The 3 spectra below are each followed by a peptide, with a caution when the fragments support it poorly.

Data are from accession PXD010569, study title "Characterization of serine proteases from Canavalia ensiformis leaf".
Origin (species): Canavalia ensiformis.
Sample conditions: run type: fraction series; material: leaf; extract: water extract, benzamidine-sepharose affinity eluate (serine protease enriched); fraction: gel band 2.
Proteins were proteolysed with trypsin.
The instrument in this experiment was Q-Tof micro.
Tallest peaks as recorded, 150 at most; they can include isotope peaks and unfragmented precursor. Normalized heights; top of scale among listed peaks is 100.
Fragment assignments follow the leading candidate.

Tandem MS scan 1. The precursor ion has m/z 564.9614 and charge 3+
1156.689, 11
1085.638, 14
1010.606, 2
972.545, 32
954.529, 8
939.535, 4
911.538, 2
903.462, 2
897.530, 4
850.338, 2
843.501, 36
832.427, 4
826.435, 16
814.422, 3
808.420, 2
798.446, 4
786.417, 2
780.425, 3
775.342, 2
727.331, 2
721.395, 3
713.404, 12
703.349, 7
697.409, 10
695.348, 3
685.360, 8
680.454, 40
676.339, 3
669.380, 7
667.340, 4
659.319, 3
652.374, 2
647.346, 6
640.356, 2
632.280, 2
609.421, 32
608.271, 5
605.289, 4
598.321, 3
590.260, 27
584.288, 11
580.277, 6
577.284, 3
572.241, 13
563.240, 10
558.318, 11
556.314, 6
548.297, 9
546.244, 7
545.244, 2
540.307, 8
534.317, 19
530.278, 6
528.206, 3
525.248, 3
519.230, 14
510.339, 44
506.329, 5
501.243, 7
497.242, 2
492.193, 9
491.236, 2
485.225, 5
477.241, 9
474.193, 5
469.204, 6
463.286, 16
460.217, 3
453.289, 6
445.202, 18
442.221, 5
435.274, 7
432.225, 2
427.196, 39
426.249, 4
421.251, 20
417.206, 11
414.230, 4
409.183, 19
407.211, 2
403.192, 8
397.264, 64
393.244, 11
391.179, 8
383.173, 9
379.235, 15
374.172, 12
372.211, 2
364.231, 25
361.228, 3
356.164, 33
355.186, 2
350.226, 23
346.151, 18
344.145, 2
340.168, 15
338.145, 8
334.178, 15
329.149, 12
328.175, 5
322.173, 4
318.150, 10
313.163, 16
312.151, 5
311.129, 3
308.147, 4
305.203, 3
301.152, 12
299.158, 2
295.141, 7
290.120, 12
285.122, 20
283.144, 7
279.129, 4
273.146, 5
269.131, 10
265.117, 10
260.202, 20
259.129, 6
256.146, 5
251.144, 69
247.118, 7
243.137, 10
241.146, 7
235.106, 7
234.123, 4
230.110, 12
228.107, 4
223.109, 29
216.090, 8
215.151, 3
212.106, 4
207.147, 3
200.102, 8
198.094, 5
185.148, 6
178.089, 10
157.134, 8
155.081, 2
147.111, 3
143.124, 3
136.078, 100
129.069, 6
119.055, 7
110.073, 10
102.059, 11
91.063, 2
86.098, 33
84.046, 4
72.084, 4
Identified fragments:
y1 +K	147.111
y2 +L	260.202
y3 +H	397.264
y4 +L	510.339
y5 +V	609.421
y5²⁺	305.203
y6 +A	680.454
y7 +Y	843.501
y8 +E	972.545
y9 +I	1085.638
y10 +A	1156.689
b7	608.271
y8-H2O	954.529
y9-H2O²⁺	534.317
y14-NH3²⁺	713.404
b3-H2O	290.120
b6-H2O	519.230
b7-H2O	590.260
b8-H2O	703.349
a2	223.109
a7	580.277
internal GAA	200.102
internal TGAA	301.152
internal YAV	334.178
Imm-V	72.084
Imm-E-H2O	84.046
Imm-L/I	86.098
Imm-H	110.073
Imm-Y	136.078
First choice: YSGTGAAIEYAVLHLK
Chance of being right: 0.90
Not ruled out: none close

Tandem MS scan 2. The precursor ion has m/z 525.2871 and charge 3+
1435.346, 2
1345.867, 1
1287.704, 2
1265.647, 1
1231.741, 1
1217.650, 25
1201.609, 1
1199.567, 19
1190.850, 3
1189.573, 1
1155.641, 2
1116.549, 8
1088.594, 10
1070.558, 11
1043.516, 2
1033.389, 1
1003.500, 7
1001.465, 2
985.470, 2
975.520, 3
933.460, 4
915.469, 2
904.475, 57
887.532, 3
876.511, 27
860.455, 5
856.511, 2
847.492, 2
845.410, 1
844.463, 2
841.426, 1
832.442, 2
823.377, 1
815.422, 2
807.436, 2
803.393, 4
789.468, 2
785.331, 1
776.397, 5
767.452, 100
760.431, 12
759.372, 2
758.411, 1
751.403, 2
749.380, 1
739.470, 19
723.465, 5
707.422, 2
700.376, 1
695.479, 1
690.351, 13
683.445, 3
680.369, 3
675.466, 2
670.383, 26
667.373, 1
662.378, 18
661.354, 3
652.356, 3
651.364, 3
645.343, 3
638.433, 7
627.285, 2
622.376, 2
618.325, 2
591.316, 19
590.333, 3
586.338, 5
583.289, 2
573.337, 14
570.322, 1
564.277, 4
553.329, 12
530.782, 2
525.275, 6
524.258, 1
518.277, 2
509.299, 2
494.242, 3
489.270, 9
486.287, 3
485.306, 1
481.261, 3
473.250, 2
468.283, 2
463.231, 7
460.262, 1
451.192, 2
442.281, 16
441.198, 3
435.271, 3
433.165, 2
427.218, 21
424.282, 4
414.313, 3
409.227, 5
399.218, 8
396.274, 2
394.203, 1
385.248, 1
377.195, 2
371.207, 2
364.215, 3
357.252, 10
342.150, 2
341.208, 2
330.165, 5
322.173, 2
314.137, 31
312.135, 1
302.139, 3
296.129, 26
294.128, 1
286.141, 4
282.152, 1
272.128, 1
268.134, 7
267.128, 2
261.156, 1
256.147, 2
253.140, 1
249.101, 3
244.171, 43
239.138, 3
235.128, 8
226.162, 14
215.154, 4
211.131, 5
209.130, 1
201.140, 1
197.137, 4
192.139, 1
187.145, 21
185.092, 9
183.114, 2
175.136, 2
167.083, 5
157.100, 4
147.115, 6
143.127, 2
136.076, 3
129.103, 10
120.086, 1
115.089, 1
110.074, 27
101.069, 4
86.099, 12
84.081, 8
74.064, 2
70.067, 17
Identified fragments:
y1 +K	147.115
y2 +P	244.171
y3 +L	357.252
y4 +E	486.287
y5 +S	573.337
y6 +P	670.383
y7 +H	807.436
y9²⁺ +VE	518.277
y12²⁺ +ARP	680.369
b4	442.281
b7 +PVE	767.452
b10 +HPS	1088.594
b11 +E	1217.650
y1-H2O	129.103
y4-H2O	468.283
y6-H2O	652.356
b10-H2O	1070.558
a2	187.145
internal PSE-H2O	296.129
internal PSE	314.137
internal PVEH	463.231
Imm-P	70.067
Imm-K-NH3	84.081
Imm-L/I	86.099
Imm-H	110.074
First choice: TIARPVEHPSELPK
Chance of being right: 0.98
Not ruled out: none close

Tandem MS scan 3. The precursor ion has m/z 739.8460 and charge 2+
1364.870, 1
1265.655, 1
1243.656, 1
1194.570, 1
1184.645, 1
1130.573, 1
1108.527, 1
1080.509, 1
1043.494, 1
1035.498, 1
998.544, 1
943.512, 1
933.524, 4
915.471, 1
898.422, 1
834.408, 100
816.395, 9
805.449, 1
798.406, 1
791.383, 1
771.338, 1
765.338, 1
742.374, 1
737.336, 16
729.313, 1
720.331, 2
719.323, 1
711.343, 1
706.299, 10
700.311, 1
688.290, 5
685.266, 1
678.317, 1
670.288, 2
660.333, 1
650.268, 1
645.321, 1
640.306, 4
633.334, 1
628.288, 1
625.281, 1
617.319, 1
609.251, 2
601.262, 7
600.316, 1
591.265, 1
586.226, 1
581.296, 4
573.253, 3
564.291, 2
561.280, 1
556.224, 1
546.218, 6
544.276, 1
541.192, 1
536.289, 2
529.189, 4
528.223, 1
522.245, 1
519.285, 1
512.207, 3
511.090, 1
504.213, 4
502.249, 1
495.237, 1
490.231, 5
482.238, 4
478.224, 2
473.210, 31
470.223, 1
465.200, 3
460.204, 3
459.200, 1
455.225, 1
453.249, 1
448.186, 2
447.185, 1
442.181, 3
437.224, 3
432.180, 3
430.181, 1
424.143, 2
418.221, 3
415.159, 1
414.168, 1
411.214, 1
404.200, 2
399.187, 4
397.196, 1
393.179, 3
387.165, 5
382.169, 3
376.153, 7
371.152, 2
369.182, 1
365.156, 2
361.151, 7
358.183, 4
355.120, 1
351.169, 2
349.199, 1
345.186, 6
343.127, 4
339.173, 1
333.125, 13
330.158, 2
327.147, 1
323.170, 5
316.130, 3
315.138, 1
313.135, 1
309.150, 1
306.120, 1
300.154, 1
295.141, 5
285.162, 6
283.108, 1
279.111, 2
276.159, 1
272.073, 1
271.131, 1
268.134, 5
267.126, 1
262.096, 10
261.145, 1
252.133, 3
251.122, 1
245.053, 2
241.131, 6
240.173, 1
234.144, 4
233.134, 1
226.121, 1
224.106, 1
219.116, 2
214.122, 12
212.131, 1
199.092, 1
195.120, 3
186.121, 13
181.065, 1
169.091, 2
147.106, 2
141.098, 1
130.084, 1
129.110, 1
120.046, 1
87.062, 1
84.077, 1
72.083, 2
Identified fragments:
y2 +SK	234.144
y5 +YDQ	640.306
y6 +P	737.336
y6²⁺	369.182
y7 +P	834.408
y9 +M(ox)V	1080.509
y10 +N	1194.570
b2 +NV	214.122
b3 +A	285.162
b6 +NM(ox)V	645.321
b7 +P	742.374
y3-NH3	345.186
y4-NH3	460.204
y6-NH3	720.331
y7-H2O	816.395
y8-H2O	915.471
b3-NH3	268.134
b4-NH3	382.169
b5-CH4SO	482.238
b5-H2O	528.223
b6-NH3	628.288
a2	186.121
a6	617.319
internal ANM(ox)	333.125
internal PPY	358.183
internal PYD	376.153
internal PPYD	473.210
internal PYDQ	504.213
Imm-V	72.083
First choice: NVANM(ox)VPPYDQSK
Chance of being right: 0.40
Not ruled out: none close